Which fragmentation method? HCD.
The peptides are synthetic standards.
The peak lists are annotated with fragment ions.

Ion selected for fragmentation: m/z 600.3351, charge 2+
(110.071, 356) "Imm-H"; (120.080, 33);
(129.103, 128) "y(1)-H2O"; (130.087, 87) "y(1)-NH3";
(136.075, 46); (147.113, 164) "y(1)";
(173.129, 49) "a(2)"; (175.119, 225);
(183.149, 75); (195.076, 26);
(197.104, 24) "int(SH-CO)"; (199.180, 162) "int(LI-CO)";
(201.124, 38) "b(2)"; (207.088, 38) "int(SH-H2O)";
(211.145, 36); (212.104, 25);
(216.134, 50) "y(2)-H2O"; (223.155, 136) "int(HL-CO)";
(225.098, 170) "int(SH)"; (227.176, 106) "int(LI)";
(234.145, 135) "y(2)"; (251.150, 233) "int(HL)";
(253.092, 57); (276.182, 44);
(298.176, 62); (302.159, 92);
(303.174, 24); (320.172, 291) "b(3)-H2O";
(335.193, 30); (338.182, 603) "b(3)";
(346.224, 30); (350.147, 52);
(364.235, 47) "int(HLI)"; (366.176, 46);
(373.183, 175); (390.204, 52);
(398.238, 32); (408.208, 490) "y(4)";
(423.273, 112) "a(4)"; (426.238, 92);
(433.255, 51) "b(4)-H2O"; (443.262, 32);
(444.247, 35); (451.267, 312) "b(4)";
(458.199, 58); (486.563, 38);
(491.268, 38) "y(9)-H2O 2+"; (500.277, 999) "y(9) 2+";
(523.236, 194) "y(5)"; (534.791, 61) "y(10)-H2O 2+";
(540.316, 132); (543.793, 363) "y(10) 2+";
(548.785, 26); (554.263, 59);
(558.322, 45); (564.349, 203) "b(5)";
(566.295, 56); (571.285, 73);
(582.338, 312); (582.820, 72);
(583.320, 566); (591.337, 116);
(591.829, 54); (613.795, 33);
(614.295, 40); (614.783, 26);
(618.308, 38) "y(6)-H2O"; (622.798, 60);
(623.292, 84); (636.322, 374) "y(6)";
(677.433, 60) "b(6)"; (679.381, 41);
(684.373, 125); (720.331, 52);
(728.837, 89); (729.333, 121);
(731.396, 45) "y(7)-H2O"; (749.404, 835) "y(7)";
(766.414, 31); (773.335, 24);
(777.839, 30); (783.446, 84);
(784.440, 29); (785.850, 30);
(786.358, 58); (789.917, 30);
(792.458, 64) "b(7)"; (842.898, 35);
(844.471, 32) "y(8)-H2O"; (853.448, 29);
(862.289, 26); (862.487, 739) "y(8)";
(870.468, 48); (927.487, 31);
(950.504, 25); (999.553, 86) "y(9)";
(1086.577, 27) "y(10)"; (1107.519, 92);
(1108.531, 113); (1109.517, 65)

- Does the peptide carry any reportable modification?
  No, none.

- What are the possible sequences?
  LSHLILDSSSK, confident, 99%

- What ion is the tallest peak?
  Peak m/z 500.277 -> y(9) 2+: the last 9 residues (HLILDSSSK), charge 2+.

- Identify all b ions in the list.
  b2, b3, b4, b5, b6 and b7.

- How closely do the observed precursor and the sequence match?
  Theoretical m/z = 600.3352, thus error = -0.1 ppm.